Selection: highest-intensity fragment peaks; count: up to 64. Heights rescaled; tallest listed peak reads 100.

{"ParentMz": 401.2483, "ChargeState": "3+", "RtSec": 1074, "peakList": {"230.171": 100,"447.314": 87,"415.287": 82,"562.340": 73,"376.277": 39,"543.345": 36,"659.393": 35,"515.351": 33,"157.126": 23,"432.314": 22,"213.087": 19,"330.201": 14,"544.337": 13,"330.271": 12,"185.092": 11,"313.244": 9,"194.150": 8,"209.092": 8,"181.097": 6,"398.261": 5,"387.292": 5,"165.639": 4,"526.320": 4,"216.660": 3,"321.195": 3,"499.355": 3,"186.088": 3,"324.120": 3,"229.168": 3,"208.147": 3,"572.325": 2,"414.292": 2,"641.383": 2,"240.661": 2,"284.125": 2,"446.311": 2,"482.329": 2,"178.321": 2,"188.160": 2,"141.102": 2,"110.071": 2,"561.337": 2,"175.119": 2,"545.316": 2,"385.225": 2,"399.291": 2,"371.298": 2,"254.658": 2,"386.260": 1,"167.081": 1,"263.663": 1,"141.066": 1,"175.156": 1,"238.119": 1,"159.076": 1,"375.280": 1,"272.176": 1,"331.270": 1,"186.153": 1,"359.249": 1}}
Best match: [+229.1629]-NLSNPAK[+229.1629]
Estimated confidence: 0.80
Alternatives: none
Measured neutral mass: 1200.723 Da
Marked peaks: 230.17 tag ion | 321.20 y4-NH3++ | 359.25 y1-NH3+ | 376.28 y1+ | 447.31 y2+ | 526.32 b3-H2O+ | 544.34 b3+ | 641.38 y4-NH3+

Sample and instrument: The analysed material came from Homo sapiens. Recorded for this sample: material: cultured cells. Digestion of the proteins employed trypsin. Instrument: Orbitrap Fusion Lumos, HCD.